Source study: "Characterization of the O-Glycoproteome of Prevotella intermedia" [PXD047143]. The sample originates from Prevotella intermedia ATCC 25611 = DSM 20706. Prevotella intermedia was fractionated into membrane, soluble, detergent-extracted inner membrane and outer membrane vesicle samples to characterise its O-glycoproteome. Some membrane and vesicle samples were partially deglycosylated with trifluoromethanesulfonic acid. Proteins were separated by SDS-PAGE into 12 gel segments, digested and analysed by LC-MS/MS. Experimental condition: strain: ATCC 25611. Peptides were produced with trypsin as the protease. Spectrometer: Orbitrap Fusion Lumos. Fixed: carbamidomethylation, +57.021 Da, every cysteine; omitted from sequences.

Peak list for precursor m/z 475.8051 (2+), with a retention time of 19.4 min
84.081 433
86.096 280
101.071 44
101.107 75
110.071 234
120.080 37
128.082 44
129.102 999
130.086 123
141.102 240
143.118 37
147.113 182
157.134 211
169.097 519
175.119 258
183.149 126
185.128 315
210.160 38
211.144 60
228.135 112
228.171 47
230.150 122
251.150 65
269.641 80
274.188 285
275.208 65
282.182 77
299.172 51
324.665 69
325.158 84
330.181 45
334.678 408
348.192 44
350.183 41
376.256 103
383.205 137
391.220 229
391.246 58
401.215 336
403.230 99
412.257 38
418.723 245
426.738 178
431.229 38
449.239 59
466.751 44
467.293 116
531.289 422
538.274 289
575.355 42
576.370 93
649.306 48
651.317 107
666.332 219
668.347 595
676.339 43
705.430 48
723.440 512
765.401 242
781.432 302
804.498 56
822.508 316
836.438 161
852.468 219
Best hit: KVFTVTKK (99%)
Mods: none; Precursor mass error: -0.4 ppm; Matched intensity: 30%; Protein match: Uncharacterized protein (CTM62_07415, A0A2D3L7P8); Position in protein: 47-54; Organism: Prevotella intermedia; Measured neutral mass: 949.596 Da
Matched peaks:
84.081 433 immonium K-NH3
86.096 280 unassigned
101.071 44 unassigned
101.107 75 a1
110.071 234 unassigned
120.080 37 immonium F
128.082 44 unassigned
129.102 999 y1-H2O
130.086 123 y1-NH3
141.102 240 unassigned
143.118 37 unassigned
147.113 182 y1
157.134 211 unassigned
169.097 519 unassigned
175.119 258 unassigned
183.149 126 unassigned
185.128 315 unassigned
210.160 38 b2-H2O
211.144 60 b2-NH3
228.135 112 unassigned
228.171 47 b2
230.150 122 unassigned
251.150 65 unassigned
269.641 80 unassigned
274.188 285 unassigned
275.208 65 y2
282.182 77 unassigned
299.172 51 unassigned
324.665 69 unassigned
325.158 84 unassigned
330.181 45 unassigned
334.678 408 unassigned
348.192 44 unassigned
350.183 41 unassigned
376.256 103 y3
383.205 137 unassigned
391.220 229 unassigned
391.246 58 unassigned
401.215 336 unassigned
403.230 99 unassigned
412.257 38 unassigned
418.723 245 unassigned
426.738 178 unassigned
431.229 38 unassigned
449.239 59 unassigned
466.751 44 unassigned
467.293 116 precursor-NH3 2+
531.289 422 unassigned
538.274 289 unassigned
575.355 42 b5
576.370 93 y5
649.306 48 unassigned
651.317 107 unassigned
666.332 219 unassigned
668.347 595 unassigned
676.339 43 unassigned
705.430 48 y6-H2O
723.440 512 y6
765.401 242 unassigned
781.432 302 unassigned
804.498 56 b7
822.508 316 y7
836.438 161 unassigned
852.468 219 unassigned